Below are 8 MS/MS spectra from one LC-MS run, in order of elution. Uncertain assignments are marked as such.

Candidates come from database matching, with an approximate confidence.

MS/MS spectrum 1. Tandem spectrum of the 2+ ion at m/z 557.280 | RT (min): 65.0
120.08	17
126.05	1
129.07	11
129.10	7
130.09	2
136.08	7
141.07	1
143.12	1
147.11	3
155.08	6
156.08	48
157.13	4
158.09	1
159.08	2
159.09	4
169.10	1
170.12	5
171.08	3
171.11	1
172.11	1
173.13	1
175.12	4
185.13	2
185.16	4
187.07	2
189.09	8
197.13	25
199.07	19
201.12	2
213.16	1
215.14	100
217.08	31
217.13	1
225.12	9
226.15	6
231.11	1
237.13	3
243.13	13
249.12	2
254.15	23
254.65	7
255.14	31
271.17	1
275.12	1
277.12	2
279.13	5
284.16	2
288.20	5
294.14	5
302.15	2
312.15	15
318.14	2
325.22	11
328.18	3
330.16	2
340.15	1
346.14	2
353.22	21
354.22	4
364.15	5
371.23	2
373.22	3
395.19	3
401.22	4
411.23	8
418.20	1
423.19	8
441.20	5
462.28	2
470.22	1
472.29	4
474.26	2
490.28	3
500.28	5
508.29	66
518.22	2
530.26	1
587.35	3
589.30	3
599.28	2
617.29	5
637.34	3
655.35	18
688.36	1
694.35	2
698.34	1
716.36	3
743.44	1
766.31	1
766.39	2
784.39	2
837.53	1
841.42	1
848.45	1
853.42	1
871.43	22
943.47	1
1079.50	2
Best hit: EISEFPGVVH
Conf.: secure, 99%
Chemical formula: C51H76N12O16 | Calculated monoisotopic mass: 1112.5502 Da | Protein's organism: Mus musculus | Cleavage: one end was not made by the enzyme
Assigned peaks:
156.08	y1 +H
255.14	y2 +V
354.22	y3 +V
411.23	y4 +G
508.29	y5 +P
254.65	y5²⁺
655.35	y6 +F
328.18	y6²⁺
784.39	y7 +E
871.43	y8 +S
243.13	b2 +EI
330.16	b3 +S
237.13	y2-H2O
766.39	y7-H2O
853.42	y8-H2O
225.12	b2-H2O
312.15	b3-H2O
441.20	b4-H2O
215.14	a2
155.08	internal-PG
173.13	internal-IS-CO
189.09	internal-SE-CO
199.07	internal-SE-H2O
201.12	internal-IS
217.08	internal-SE
249.12	internal-EF-CO
254.15	internal-PGV
277.12	internal-EF
302.15	internal-FPG
346.14	internal-SEF-H2O
353.22	internal-PGVV
364.15	internal-SEF
401.22	internal-FPGV
120.08	immonium F

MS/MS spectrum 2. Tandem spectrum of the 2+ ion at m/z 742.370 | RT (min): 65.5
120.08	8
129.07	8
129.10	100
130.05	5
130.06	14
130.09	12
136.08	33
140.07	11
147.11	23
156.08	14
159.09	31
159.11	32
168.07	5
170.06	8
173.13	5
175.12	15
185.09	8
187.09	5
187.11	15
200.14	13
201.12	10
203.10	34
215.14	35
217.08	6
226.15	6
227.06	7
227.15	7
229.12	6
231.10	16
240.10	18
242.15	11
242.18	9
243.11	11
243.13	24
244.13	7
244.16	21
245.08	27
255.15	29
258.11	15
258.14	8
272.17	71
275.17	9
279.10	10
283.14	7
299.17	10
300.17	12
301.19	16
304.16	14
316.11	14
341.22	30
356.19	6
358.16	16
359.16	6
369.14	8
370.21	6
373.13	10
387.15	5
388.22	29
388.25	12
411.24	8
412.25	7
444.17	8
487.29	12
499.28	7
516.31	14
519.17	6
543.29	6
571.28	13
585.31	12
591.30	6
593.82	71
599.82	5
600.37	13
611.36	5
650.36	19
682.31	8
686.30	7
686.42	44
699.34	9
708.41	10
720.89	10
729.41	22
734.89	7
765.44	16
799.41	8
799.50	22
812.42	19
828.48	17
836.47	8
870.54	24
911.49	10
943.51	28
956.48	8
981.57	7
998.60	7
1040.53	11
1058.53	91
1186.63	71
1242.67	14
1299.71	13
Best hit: SVEQEVIQSQLSH
Conf.: probable, 90%
Chemical formula: C62H102N18O24 | Calculated monoisotopic mass: 1482.7314 Da | Protein's organism: Mus musculus | Cleavage: one end was not made by the enzyme
Assigned peaks:
156.08	y1 +H
243.11	y2 +S
356.19	y3 +L
571.28	y5 +SQ
699.34	y6 +Q
812.42	y7 +I
911.49	y8 +V
1040.53	y9 +E
187.11	b2 +SV
682.31	y6-NH3
159.11	a2

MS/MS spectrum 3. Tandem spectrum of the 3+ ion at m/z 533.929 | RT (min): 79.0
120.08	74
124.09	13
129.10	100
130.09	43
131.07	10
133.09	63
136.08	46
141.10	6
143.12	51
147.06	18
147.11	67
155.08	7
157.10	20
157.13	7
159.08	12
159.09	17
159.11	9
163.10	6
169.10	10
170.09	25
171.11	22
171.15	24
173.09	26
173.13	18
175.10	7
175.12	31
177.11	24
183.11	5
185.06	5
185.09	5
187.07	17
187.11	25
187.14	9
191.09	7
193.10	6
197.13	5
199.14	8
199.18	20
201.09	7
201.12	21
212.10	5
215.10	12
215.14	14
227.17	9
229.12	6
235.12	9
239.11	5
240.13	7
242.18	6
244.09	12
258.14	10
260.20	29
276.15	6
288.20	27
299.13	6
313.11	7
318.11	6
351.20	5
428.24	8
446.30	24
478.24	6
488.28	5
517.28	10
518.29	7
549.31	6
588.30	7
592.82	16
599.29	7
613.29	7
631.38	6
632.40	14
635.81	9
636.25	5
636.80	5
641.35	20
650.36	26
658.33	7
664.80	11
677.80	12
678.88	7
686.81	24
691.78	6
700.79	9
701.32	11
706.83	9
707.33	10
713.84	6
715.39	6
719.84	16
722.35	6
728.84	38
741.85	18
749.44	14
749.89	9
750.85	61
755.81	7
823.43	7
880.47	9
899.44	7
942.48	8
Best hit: VGEATETALTTLVEK plus a calcium ion in place of two protons (+37.947 Da), site not determined
Conf.: outside chance, 35%
Assigned peaks:
147.11	y1 +K
276.15	y2 +E
722.35	y13²⁺
750.85	y14²⁺ +G
157.10	b2 +VG
130.09	y1-NH3
741.85	y14-H2O²⁺
129.10	a2
258.14	a3

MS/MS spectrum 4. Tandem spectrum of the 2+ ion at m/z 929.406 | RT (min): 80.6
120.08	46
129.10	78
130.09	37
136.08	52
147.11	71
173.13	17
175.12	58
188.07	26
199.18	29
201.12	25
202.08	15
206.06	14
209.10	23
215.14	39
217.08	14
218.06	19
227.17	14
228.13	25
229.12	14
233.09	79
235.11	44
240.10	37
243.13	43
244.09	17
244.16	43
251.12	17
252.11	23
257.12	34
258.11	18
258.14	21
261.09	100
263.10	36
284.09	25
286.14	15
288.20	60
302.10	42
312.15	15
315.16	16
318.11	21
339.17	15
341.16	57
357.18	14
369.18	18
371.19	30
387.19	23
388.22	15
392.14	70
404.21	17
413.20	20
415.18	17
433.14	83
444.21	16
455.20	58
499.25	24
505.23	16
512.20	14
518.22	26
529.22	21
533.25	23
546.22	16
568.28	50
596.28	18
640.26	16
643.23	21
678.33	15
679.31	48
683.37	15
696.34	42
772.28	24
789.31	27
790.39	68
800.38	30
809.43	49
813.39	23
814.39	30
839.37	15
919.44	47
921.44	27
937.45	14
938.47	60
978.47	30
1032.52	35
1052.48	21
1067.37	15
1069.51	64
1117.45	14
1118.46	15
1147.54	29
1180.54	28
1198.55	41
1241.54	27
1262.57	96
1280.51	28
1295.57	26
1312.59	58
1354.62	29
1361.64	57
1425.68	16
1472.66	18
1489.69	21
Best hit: MEGDLNEMEIQLNHAN
Conf.: secure, 99%
Chemical formula: C75H120N22O29S2 | Calculated monoisotopic mass: 1856.8033 Da | Cleavage: one end was not made by the enzyme
Assigned peaks:
341.16	y3 +HAN
455.20	y4 +N
568.28	y5 +L
696.34	y6 +Q
809.43	y7 +I
938.47	y8 +E
1069.51	y9 +M
1198.55	y10 +E
1312.59	y11 +N
1425.68	y12 +L
261.09	b2 +ME
318.11	b3 +G
433.14	b4 +D
546.22	b5 +L
789.31	b7 +NE
679.31	y6-NH3
921.44	y8-NH3
1052.48	y9-NH3
1180.54	y10-H2O
1295.57	y11-NH3
643.23	b6-NH3
772.28	b7-NH3
233.09	a2
518.22	a5
284.09	internal-EGD-H2O
286.14	internal-GDL
302.10	internal-EGD
339.17	internal-LNE-H2O
357.18	internal-LNE
371.19	internal-EIQ
415.18	internal-EGDL

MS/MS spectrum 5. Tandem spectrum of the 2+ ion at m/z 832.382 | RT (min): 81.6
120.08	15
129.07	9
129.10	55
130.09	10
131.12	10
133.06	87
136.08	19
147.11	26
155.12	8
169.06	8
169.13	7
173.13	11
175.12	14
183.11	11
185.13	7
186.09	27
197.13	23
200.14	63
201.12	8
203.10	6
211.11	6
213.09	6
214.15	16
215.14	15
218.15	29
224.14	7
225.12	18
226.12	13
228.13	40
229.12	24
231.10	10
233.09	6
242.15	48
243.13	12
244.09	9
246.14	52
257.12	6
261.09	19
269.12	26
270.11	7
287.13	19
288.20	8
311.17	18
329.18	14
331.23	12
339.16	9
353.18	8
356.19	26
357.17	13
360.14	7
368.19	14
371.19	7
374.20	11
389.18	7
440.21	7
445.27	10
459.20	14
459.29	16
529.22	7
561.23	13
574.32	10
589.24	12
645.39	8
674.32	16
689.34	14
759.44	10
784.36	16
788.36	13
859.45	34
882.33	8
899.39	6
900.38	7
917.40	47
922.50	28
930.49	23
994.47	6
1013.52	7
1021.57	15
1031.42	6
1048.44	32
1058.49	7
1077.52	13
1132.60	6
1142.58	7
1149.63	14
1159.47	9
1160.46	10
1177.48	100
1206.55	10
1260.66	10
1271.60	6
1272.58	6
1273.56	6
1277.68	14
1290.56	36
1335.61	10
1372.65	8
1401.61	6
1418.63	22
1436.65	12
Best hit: KMEGDLNEMEIQLN
Conf.: secure, 99%
Chemical formula: C68H114N18O26S2 | Calculated monoisotopic mass: 1662.7593 Da | Cleavage: one end was not made by the enzyme
Assigned peaks:
133.06	y1 +N
246.14	y2 +L
374.20	y3 +Q
389.18	b3 +KME
561.23	b5 +GD
674.32	b6 +L
788.36	b7 +N
917.40	b8 +E
459.20	b8²⁺
1048.44	b9 +M
1177.48	b10 +E
589.24	b10²⁺
1290.56	b11 +I
1418.63	b12 +Q
228.13	y2-H2O
229.12	y2-NH3
356.19	y3-H2O
357.17	y3-NH3
899.39	b8-H2O
900.38	b8-NH3
1031.42	b9-NH3
1159.47	b10-H2O
1160.46	b10-NH3
1401.61	b12-NH3
353.18	internal-EIQ-H2O
371.19	internal-EIQ

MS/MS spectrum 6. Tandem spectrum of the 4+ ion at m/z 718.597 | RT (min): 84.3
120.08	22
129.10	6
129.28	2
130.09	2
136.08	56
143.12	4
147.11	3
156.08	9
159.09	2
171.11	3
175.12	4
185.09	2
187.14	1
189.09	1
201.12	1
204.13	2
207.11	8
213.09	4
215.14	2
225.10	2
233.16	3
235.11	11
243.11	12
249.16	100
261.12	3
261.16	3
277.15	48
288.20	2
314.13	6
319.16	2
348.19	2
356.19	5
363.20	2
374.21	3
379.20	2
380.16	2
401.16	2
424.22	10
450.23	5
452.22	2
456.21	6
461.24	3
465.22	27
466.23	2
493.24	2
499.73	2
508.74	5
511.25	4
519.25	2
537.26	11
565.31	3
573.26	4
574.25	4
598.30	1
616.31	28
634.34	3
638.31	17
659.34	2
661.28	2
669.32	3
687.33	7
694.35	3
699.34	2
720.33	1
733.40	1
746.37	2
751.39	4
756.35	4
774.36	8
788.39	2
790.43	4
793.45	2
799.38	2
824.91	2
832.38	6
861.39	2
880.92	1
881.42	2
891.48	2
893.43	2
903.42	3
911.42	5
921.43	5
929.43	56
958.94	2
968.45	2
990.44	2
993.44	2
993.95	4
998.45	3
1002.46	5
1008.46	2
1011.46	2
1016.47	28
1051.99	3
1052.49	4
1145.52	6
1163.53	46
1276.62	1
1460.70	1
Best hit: GASVHIEPYTELYHYSSSVITSSSTR
Conf.: secure, 99%
Chemical formula: C126H191N33O44 | Calculated monoisotopic mass: 2870.3723 Da | Protein's organism: Mus musculus | Cleavage: one end was not made by the enzyme
Assigned peaks:
175.12	y1 +R
363.20	y3 +ST
450.23	y4 +S
537.26	y5 +S
638.31	y6 +T
751.39	y7 +I
452.22	b5
565.31	b6 +I
694.35	b7 +E
1460.70	b13
799.38	b14²⁺ +H
880.92	b15²⁺ +Y
1011.46	b18²⁺ +SSS
519.25	y5-H2O
1145.52	y20-NH3²⁺
958.94	b17-H2O²⁺
1002.46	b18-H2O²⁺
1051.99	b19-H2O²⁺
136.08	immonium Y
881.42	b15²⁺+i
1052.49	b19-H2O²⁺+i

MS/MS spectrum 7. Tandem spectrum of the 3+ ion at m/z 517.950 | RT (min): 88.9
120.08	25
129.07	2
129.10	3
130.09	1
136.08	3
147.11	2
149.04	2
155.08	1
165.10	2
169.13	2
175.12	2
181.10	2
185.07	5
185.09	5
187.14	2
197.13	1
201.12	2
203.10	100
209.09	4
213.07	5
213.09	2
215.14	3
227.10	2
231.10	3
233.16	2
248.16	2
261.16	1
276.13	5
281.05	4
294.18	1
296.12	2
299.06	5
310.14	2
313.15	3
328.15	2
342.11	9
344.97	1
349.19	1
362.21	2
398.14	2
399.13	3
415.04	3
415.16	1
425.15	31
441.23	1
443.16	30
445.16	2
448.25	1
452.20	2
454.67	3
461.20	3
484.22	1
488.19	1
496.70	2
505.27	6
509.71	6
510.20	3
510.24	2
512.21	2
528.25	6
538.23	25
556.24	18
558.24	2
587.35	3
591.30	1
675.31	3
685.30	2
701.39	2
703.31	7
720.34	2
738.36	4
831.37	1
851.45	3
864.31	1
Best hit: PGPPVGPVIFDEVTK
Conf.: probable, 90%
Chemical formula: C73H114N16O21 | Calculated monoisotopic mass: 1550.8344 Da | Protein's organism: Mus musculus
Assigned peaks:
147.11	y1 +K
248.16	y2 +T
591.30	y5 +DEV
738.36	y6 +F
851.45	y7 +I
155.08	b2 +PG
349.19	b4 +PP
448.25	b5 +V
505.27	b6 +G
701.39	b8 +PV
129.10	y1-H2O
130.09	y1-NH3
120.08	immonium F

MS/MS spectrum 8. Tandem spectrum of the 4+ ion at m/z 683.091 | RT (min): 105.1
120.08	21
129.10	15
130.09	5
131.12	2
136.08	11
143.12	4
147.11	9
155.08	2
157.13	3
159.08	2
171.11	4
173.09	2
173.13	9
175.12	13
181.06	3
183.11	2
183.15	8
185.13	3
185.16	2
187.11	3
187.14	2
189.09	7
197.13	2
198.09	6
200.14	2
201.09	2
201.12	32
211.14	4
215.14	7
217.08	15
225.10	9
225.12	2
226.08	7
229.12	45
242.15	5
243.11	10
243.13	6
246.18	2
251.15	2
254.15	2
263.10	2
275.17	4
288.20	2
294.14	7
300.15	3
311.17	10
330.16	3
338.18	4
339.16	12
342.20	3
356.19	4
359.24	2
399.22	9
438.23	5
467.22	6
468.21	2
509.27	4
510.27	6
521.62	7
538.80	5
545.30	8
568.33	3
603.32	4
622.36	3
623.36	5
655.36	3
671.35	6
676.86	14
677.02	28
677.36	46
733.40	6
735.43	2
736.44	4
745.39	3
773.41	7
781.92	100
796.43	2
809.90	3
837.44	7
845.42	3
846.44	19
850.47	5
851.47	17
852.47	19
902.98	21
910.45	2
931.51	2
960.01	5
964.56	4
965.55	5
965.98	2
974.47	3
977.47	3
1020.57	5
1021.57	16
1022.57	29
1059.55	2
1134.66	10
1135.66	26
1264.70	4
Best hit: FDVIHLAAQQTYNHLDMSVGEALR selected as M+1
Conf.: uncertain, 50%
Assigned peaks:
175.12	y1 +R
288.20	y2 +L
359.24	y3 +A
545.30	y5 +GE
977.47	y9
263.10	b2 +FD
796.43	b7
845.42	y8-NH3
120.08	immonium F
136.08	immonium Y

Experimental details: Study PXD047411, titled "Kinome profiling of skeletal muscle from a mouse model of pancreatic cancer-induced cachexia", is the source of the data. Organism of origin: Mus musculus. The sample: strain: C57BL/6J; material: quadriceps muscle; extract: multiplexed kinase inhibitor bead enrichment. Enzymatic digestion was performed using trypsin. Measured on Q Exactive HF (HCD).